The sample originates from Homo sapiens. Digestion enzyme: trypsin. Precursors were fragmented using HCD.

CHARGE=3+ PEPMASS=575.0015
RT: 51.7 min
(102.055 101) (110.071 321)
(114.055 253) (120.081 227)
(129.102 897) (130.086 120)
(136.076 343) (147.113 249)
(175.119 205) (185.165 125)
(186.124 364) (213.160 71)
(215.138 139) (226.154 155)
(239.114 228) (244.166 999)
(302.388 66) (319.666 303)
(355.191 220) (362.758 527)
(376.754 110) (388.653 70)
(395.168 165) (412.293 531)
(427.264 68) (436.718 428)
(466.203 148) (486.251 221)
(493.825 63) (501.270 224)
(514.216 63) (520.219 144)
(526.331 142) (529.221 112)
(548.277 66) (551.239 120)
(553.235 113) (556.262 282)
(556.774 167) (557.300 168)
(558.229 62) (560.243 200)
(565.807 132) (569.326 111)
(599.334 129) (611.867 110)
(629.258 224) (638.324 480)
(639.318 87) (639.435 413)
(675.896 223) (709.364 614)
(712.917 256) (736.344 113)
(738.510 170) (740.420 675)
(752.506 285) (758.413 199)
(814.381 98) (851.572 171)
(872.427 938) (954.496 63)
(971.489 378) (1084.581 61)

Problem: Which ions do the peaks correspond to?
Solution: {"y1": 147.113, "y2": 244.166, "y4": 501.270, "y5": 638.324, "y5²⁺": 319.666, "y6": 709.364, "y6²⁺": 355.191, "y7": 872.427, "y7²⁺": 436.718, "y8": 971.489, "y8²⁺": 486.251, "y9": 1084.581, "y10²⁺": 599.334, "y12²⁺": 712.917, "b1": 114.055, "b4": 427.264, "b5": 526.331, "b7": 752.506, "b7²⁺": 376.754, "b8": 851.572, "b11²⁺": 611.867, "b12²⁺": 675.896, "b13²⁺": 740.420, "y1-H2O": 129.102, "y1-NH3": 130.086, "y2-H2O": 226.154, "p-NH3³⁺": 569.326, "int. VL-CO": 185.165, "int. GK": 186.124, "int. VL": 213.160, "int. HQE": 395.168, "int. AHQE": 466.203, "imm(E)": 102.055, "imm(H)": 110.071, "imm(Y)": 136.076}

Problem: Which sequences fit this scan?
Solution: (ac)-AGKKVLIVYAHQEPK
Estimated confidence: 99%

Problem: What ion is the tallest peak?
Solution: That's y2 at m/z 244.166, in other words the last 2 residues (PK), charge 1+.

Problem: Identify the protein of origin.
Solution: Ribosyldihydronicotinamide dehydrogenase [quinone] (NQO2, P16083), residues 2 to 16.

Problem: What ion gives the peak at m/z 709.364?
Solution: It is y6 at m/z 709.364: the last 6 residues (AHQEPK), charge 1+.

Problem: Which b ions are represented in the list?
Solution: b1, b4, b5, b7, b8, b11, b12 and b13.